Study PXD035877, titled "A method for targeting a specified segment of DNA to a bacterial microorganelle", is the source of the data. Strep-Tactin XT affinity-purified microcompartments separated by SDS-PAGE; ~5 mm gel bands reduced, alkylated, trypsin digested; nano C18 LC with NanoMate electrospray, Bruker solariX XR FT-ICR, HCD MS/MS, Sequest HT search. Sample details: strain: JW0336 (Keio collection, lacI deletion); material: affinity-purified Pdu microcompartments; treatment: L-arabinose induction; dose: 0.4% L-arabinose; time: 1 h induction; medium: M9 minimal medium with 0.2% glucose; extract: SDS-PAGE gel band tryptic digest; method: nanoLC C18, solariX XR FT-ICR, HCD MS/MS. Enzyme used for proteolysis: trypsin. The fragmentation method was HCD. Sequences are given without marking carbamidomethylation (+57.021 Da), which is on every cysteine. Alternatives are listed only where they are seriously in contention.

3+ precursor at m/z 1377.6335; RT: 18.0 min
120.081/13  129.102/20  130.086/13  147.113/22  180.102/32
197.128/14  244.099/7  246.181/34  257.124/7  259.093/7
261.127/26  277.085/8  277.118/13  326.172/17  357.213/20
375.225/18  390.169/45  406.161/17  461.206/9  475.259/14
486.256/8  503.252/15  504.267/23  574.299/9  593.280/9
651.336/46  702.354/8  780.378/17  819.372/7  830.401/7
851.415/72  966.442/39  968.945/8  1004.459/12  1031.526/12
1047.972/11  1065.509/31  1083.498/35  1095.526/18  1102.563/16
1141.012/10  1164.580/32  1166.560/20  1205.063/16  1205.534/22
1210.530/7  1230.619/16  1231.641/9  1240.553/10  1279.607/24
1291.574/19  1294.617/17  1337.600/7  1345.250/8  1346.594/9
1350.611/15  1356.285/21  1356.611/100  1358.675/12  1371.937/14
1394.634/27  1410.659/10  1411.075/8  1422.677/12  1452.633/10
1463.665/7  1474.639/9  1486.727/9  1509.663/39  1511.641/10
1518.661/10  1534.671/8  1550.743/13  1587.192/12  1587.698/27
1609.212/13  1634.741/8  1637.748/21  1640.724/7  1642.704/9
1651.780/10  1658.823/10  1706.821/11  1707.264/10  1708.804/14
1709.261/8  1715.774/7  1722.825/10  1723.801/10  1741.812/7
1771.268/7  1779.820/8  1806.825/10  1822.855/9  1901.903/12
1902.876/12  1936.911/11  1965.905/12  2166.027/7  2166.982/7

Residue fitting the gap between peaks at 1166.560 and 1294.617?
The interval measures 128.057 and matches glutamine (Q), residue mass 128.059.

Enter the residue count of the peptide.
The peptide has 38 residues.

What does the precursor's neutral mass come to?
4129.879 Da, where the mass equals 3 times (m/z − 1.00728).

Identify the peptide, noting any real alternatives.
1. LM(ox)EIAQQQHAQQQTAGADASANNAKDDDVVDAEFEEVK - confident

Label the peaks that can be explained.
{"851.415": "y7+", "651.336": "y5+", "390.169": "b3+", "966.442": "y8+", "1509.663": "y13+", "1083.498": "y20++", "246.181": "y2+", "1164.580": "y10+", "1065.509": "y9+", "1394.634": "y12+", "261.127": "b2+", "1279.607": "y11+", "504.267": "y4+", "147.113": "y1+", "1637.748": "y14+", "129.102": "y1-H2O+", "357.213": "y3-H2O+", "1166.560": "b10+", "1095.526": "b9+", "375.225": "y3+", "326.172": "y5++", "406.161": "int EFE", "780.378": "y6+", "1294.617": "b11+", "1230.619": "b11-CH4SO+", "1102.563": "b10-CH4SO+", "503.252": "b4+", "197.128": "b2-CH4SO+", "475.259": "a4+", "1708.804": "y15+", "130.086": "y1-NH3+", "120.081": "immonium F", "277.118": "int EF", "1550.743": "b13+", "1358.675": "b12-CH4SO+", "1422.677": "b12+", "1965.905": "b18+", "1004.459": "y18++", "1901.903": "b18-CH4SO+", "1031.526": "b9-CH4SO+", "1047.972": "y19++", "1651.780": "b14+", "1240.553": "y24++", "1722.825": "b15+", "1141.012": "y21++", "1658.823": "b15-CH4SO+", "461.206": "int M(ox)EIA", "1474.639": "y28-NH3++", "1346.594": "y26-NH3++", "1822.855": "y16+", "574.299": "b5+", "277.085": "int M(ox)E", "702.354": "b6+", "968.945": "y17++", "486.256": "y4-H2O+", "1634.741": "b14-NH3+", "1640.724": "b31++", "257.124": "int QQ", "830.401": "b7+", "259.093": "int EE", "819.372": "y14++"}

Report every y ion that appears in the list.
y1, y2, y3, y4, y5, y6, y7, y8, y9, y10, y11, y12, y13, y14, y15, y16, y17, y18, y19, y20, y21 and y24.

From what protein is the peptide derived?
Chaperone protein DnaK (dnaK, P0A6Z0), residues 598 to 635.